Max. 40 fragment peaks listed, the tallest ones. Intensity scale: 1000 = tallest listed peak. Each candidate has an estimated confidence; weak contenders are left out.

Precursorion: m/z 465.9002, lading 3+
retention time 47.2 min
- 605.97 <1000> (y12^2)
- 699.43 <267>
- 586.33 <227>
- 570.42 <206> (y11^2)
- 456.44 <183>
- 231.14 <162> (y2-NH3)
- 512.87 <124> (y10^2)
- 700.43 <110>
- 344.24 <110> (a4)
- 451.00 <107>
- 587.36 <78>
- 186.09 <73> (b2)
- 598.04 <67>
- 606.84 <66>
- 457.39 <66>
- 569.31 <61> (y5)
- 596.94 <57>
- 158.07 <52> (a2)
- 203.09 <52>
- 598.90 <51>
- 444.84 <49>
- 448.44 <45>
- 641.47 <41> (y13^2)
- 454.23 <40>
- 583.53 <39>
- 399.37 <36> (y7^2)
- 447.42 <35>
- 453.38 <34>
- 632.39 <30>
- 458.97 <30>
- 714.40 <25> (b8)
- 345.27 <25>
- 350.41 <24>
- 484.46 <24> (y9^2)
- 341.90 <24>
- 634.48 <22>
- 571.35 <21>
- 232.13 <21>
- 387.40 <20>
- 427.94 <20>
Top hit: (cam)-GAADGGLDIPHSTK
Probability: 80%
Other possibilities: another sequence or form (20%)

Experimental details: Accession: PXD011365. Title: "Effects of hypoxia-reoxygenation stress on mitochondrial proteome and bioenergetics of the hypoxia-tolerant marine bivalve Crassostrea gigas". The sample was sourced from Magallana gigas. The peptides result from digestion with trypsin. Dissociation method: CID. Expect fragment mass errors of up to 0.5 m/z.